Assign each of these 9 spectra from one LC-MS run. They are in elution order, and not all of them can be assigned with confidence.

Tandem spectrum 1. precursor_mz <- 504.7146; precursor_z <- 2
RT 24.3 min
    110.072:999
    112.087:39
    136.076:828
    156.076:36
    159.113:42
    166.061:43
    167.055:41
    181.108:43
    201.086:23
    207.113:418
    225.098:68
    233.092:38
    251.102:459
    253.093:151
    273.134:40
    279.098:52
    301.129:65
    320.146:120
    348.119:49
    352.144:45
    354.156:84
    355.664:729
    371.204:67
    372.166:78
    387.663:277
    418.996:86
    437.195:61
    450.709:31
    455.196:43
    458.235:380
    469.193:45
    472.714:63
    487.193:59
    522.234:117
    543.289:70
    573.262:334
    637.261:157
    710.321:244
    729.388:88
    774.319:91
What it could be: {"AYHDM[Oxidation]REA": "99%"}
Molecular formula: C41H61N13O15S; Bond coverage: 4 of 7
Marked peaks: H immonium = 110.072, R-17 immonium = 112.087, Y immonium = 136.076, y2-18 = 201.086, a2 = 207.113, int. HD-28 = 225.098, int. HD = 253.093, int. YH-28 = 273.134, int. YH = 301.129, b3-18 = 354.156, y6-64^2 = 355.664, b3 = 372.166, y6^2 = 387.663, y7-64^2 = 437.195, y4-64 = 458.235, y7^2 = 469.193, p-64^2 = 472.714, b4 = 487.193, y4 = 522.234, y5-64 = 573.262, y5 = 637.261, y6-64 = 710.321, y6 = 774.319

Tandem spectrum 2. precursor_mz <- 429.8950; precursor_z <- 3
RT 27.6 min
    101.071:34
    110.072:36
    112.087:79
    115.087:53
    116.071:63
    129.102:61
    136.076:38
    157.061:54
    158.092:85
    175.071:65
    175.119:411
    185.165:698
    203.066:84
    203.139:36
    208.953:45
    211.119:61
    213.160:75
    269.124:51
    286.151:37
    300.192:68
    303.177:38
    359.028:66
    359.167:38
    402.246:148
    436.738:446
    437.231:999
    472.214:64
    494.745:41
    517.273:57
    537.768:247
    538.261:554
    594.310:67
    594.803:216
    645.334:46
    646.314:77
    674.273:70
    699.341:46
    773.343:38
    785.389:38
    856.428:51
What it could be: {"VISDAREN[Deamidated]VQR": "99%"}
Molecular formula: C52H90N18O20; Bond coverage: 9 of 10
Marked peaks: Q immonium = 101.071, R-17 immonium = 112.087, y1-17 = 158.092, int. SD-28 = 175.071, y1 = 175.119, a2 = 185.165, int. SD = 203.066, b2 = 213.160, y2-17 = 286.151, b3 = 300.192, y2 = 303.177, y3 = 402.246, y7^2 = 437.231, int. DARE = 472.214, y8^2 = 494.745, y4 = 517.273, y9^2 = 538.261, y10^2 = 594.803, y5 = 646.314, y6-17 = 785.389, y7-17 = 856.428

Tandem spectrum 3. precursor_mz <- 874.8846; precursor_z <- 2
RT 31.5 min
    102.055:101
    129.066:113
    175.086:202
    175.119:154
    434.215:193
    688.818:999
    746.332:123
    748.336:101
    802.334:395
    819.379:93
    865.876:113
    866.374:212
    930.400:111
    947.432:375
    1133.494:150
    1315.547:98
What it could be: {"GAEDSRADQAANEW[Oxidation]GR": "75%", "another sequence or form": "25%"}
Marked peaks: E immonium = 102.055, b2 = 129.066, y1 = 175.119, y3 = 434.215, y12^2 = 688.818, y13^2 = 746.332, y6 = 748.336, b8 = 802.334, y7 = 819.379, p-18^2 = 865.876, p-17^2 = 866.374, y8 = 947.432, y10 = 1133.494, b13 = 1315.547

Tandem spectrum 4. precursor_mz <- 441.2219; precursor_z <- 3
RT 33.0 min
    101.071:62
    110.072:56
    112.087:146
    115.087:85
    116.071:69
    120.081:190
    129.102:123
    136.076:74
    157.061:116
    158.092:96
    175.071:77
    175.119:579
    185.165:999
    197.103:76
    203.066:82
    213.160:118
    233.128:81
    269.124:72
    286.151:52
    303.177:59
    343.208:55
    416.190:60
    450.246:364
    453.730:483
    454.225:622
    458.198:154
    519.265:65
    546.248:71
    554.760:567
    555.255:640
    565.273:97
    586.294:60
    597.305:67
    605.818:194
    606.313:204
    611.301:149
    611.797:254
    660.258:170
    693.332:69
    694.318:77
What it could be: {"VISDGREN[Deamidated]FQR": "98%"}
Molecular formula: C55H88N18O20; Bond coverage: 8 of 10
Marked peaks: Q immonium = 101.071, R-17 immonium = 112.087, F immonium = 120.081, y1-17 = 158.092, int. SD-28 = 175.071, y1 = 175.119, a2 = 185.165, int. SD = 203.066, b2 = 213.160, y2-17 = 286.151, y2 = 303.177, int. SDGR = 416.190, y3 = 450.246, y7^2 = 454.225, int. DGRE = 458.198, y9-18^2 = 546.248, y9^2 = 555.255, y4 = 565.273, y10^2 = 611.797, y5 = 694.318

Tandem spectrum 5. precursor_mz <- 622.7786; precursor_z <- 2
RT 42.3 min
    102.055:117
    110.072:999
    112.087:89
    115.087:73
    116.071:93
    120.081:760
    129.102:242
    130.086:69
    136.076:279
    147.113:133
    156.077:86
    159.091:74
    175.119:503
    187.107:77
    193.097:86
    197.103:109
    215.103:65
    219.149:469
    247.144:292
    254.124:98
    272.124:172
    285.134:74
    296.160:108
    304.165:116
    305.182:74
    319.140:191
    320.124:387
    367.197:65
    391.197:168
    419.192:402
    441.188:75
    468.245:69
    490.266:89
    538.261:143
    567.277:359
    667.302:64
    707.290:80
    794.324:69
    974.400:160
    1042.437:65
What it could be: {"[Carbamidomethyl]-GRC[Carbamidomethyl]FESFER": "60%", "another sequence or form": "40%"}
Marked peaks: E immonium = 102.055, R-17 immonium = 112.087, F immonium = 120.081, y1 = 175.119, b2-17 = 254.124, y2 = 304.165, y4 = 538.261, y5 = 667.302, b5 = 707.290, b6 = 794.324, y7 = 974.400

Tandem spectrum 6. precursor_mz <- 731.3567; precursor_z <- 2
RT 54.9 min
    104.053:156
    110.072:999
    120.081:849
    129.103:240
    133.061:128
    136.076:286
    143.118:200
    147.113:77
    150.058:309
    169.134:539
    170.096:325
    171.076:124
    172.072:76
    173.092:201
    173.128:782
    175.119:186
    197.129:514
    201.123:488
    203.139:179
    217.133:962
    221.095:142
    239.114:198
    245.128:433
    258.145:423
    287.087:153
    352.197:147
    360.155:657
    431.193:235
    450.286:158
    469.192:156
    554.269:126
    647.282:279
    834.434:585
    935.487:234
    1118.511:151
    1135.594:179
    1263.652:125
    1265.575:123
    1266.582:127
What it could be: {"VPFDAATLHTSTAM": "85%", "another sequence or form": "15%"}
Molecular formula: C64H100N16O21S; Bond coverage: 5 of 13
Marked peaks: M immonium = 104.053, H immonium = 110.072, F immonium = 120.081, y1 = 150.058, a2 = 169.134, b2 = 197.129, y2 = 221.095, int. TLH = 352.197, int. PFD = 360.155, int. PFDA = 431.193, y6 = 647.282, y11 = 1118.511, y12 = 1265.575, y12 isotope = 1266.582

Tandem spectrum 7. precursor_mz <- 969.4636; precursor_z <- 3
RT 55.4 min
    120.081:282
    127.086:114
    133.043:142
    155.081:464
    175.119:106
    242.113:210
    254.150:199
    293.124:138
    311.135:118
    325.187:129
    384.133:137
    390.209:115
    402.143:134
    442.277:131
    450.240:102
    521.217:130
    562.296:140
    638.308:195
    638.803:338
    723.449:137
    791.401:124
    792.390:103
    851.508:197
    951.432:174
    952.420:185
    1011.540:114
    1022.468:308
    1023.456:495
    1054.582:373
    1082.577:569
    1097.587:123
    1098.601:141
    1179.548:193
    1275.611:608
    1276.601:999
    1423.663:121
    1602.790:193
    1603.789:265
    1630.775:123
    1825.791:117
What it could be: {"VSVRPLAQC[Carbamidomethyl]APGSC[Carbamidomethyl]FPGVAC[Carbamidomethyl]TQ[Deamidated]TASGAR": "85%", "another sequence or form": "15%"}
Molecular formula: C120H196N38O40S3; Bond coverage: 14 of 27
Marked peaks: F immonium = 120.081, int. PG-28 = 127.086, C(cam) immonium = 133.043, int. PG = 155.081, y1 = 175.119, int. PGS = 242.113, int. PGV = 254.150, int. PGVA = 325.187, y4 = 390.209, int. PGSC[Carbamidomethyl] = 402.143, b4 = 442.277, y6 = 562.296, y13^2 = 638.803, b7 = 723.449, y8 = 792.390, b8 = 851.508, y9 = 952.420, b9 = 1011.540, y10 = 1023.456, a10 = 1054.582, b10 = 1082.577, y12 = 1179.548, y13 = 1276.601, y14 = 1423.663, a15 = 1602.790, a15 isotope = 1603.789, b15 = 1630.775

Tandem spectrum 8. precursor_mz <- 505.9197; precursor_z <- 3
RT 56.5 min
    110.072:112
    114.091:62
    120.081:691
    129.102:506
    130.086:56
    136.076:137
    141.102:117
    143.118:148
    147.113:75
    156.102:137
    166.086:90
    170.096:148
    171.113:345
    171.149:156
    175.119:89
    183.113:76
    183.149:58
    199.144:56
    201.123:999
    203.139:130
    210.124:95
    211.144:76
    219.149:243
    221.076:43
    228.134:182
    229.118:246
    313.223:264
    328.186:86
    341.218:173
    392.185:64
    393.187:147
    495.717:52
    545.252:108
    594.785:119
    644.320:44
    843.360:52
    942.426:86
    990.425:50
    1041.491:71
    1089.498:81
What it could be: {"IDVHTHFQMPYK": "55%", "another sequence or form": "45%"}
Marked peaks: H immonium = 110.072, F immonium = 120.081, y1-18 = 129.102, y1-17 = 130.086, Y immonium = 136.076, y1 = 147.113, a2 = 201.123, b2 = 229.118, b3 = 328.186, y9^2 = 594.785, y10^2 = 644.320

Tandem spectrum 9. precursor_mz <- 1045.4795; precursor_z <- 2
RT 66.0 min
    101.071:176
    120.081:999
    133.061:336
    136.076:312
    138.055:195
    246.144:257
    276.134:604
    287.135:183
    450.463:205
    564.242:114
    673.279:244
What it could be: {"ATNYNPGSQSTDYGIFQIN": "60%", "another sequence or form": "40%"}
Marked peaks: Q immonium = 101.071, F immonium = 120.081, y1 = 133.061, Y immonium = 136.076, y2 = 246.144, int. FQ = 276.134, b3 = 287.135, b5 = 564.242

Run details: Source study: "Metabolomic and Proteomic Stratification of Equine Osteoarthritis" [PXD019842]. Taxon: Equus caballus. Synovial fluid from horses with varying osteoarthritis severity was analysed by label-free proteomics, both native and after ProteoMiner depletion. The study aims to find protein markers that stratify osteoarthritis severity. Sample conditions: material: synovial fluid; extract: ProteoMiner depleted. enzyme=trypsin. Source instrument: Q Exactive.